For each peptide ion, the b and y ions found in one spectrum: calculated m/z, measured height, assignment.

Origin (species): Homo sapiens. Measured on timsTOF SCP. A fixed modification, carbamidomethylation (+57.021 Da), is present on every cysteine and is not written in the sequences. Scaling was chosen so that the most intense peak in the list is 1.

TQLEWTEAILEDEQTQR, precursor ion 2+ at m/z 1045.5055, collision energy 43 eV
230.114[0.96] b2
303.178[0.73] y2
343.198[0.48] b3
404.225[0.43] y3
472.240[0.75] b4
532.284[0.31] y4
658.320[0.32] b5
661.326[0.37] y5
759.367[0.05] b6
776.353[0.54] y6
888.410[0.31] b7
905.396[0.48] y7
959.447[0.44] b8
1018.480[1.00] y8
1072.531[0.42] b9
1131.564[0.64] y9
1185.615[0.28] b10
1202.601[0.29] y10
1314.658[0.29] b11
1331.644[0.23] y11

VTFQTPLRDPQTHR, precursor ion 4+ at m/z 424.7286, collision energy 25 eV
413.226[0.77] y3
529.785[0.42] b9^2
560.305[0.65] y9^2
610.828[0.85] y10^2
638.337[0.61] y5
674.858[1.00] y11^2
748.392[0.47] y12^2

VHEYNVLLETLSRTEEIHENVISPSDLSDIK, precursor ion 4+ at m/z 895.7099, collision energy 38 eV
237.135[0.69] b2
260.197[0.66] y2
366.177[1.00] b3
462.256[0.75] y4
575.340[0.55] y5
742.352[0.98] b6
777.394[0.84] y14^2
833.936[0.54] y15^2
874.452[0.81] y8
898.457[0.47] y16^2
957.484[0.69] b16^2
961.484[0.75] y9
1074.568[0.75] y10
1082.555[0.85] b18^2

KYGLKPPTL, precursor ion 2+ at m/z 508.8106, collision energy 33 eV
233.150[0.09] y2
292.166[0.14] b2
330.202[0.21] y3
349.187[0.10] b3
427.255[1.00] y4
462.271[0.12] b4
555.350[0.11] y5
590.366[0.13] b5
668.434[0.13] y6
687.419[0.05] b6
725.456[0.08] y7
784.472[0.09] b7
885.519[0.07] b8
888.519[0.03] y8

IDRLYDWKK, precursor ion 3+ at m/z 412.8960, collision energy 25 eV
231.147[0.08] y3^2
275.208[0.17] y2
370.192[0.31] y5^2
385.219[0.13] b3
461.287[0.16] y3
498.303[0.10] b4
504.785[0.21] y7^2
545.788[0.21] b8^2
562.298[1.00] y8^2
576.314[0.19] y4
661.367[0.18] b5
776.394[0.09] b6
852.461[0.19] y6